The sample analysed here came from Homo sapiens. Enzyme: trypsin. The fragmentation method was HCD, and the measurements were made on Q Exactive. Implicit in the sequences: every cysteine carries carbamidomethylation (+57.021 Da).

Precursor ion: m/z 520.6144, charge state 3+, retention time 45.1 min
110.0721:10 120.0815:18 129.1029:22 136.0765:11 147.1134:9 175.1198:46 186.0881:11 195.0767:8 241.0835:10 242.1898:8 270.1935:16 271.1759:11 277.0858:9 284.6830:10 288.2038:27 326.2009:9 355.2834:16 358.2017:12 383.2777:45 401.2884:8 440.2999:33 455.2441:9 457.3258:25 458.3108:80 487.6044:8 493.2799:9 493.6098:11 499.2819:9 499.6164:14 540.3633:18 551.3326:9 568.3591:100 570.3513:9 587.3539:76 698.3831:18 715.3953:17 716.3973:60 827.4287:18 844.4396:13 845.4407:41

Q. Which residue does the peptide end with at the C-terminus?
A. That is arginine (R).

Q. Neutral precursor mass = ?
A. Computed: 1558.821 Da. Method: (m/z − 1.00728) × 3.

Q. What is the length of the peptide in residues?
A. A total of 13 residues.

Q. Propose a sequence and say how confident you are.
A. RLLGQM[+15.9949]EEEGILR (0.99)

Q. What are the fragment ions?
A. 175.1198: y1; 288.2038: y2; 401.2884: y3; 458.3108: y4; 587.3539: y5; 716.3973: y6; 845.4407: y7; 270.1935: b2; 383.2777: b3; 440.2999: b4; 568.3591: b5; 284.6830: b5^2; 715.3953: b6; 358.2017: b6^2; 844.4396: b7; 271.1759: y2-NH3; 698.3831: y6-H2O; 827.4287: y7-H2O; 551.3326: b5-NH3; 355.2834: a3; 540.3633: a5; 499.2819: precursor-CH4SO^3; 186.0881: int GQ; 277.0858: int M[+15.9949]E; 499.6164: precursor-CH4SO^3 isotope